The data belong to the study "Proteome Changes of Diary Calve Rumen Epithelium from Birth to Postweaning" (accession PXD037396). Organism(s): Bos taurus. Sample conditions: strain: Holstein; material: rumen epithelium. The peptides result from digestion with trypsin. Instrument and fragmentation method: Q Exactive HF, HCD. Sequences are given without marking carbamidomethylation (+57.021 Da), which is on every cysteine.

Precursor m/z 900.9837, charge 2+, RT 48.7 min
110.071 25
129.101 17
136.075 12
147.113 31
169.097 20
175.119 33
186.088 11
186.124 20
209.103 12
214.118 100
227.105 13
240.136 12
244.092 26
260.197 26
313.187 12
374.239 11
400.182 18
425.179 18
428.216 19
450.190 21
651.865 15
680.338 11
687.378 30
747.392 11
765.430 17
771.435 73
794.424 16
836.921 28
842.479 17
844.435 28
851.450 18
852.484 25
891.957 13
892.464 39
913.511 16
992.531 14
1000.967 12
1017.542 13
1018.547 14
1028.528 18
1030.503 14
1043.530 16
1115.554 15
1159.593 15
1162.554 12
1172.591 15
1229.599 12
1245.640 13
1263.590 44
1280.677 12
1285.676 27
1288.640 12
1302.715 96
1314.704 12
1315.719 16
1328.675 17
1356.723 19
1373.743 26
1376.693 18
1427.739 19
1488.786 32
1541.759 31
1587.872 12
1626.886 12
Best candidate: unknown